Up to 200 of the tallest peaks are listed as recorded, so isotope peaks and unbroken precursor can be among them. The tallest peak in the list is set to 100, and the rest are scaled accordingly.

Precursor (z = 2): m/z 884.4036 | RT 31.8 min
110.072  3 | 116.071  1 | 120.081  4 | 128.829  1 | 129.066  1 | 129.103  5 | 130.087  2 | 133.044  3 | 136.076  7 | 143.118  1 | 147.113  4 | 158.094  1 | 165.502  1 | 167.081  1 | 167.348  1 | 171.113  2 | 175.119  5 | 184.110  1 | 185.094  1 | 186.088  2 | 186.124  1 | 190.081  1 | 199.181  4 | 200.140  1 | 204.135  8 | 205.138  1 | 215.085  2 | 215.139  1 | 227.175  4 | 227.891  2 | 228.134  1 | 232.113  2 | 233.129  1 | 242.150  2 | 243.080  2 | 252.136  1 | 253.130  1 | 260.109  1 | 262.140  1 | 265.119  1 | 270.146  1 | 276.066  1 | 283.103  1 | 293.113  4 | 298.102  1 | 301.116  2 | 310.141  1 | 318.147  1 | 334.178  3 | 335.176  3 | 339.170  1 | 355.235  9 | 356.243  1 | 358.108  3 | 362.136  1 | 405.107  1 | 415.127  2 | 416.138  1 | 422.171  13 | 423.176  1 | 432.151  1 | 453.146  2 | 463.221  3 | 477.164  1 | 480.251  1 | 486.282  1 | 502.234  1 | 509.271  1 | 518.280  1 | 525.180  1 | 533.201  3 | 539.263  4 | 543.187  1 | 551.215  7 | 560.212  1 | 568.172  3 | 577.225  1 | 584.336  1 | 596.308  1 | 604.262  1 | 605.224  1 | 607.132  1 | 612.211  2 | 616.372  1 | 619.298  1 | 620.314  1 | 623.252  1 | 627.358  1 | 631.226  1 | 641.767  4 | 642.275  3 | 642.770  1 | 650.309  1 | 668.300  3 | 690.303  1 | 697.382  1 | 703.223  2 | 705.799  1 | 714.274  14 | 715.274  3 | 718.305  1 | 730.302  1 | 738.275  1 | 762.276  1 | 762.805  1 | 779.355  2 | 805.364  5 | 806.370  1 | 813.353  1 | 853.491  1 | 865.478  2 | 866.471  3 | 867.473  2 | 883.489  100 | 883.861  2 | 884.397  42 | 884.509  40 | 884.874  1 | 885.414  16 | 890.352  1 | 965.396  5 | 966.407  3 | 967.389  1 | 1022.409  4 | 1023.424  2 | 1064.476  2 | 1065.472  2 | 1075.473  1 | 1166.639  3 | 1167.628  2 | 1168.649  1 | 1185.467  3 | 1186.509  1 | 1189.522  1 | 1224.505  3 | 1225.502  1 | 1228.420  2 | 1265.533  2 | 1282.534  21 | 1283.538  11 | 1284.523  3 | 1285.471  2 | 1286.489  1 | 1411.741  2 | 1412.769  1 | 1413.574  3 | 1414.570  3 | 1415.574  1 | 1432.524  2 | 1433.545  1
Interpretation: LLQMPYGC[Carbamidomethyl]GEQNMAR 0.99
Error: +1.4 ppm
Bonds covered: 8 of 14
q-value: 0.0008
Protein's organism: Bos taurus
Specificity: one end was not made by the enzyme
Stretches of unproven order: P5-Y6, G9-E10, Q11-A14
Labelled peaks:
- 1282.534: y11
- 1283.538: y11 iso1
- 355.235: b3
- 136.076: imm Y
- 965.396: y8
- 805.364: y7
- 175.119: y1
- 641.767: y11++
- 1022.409: y9
- 227.175: b2
- 199.181: a2
- 1414.570: y12 iso1
- 1413.574: y12
- 133.044: imm C(cam)
- 966.407: y8 iso1
- 806.370: y7 iso1
- 1415.574: y12 iso2
- 619.298: y5
- 486.282: b4
- 158.094: y1-NH3
- 762.805: y13-NH3++
- 318.147: internal-PYG

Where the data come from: Species: Homo sapiens. Cleavage enzyme: trypsin. Measured on Q Exactive HF.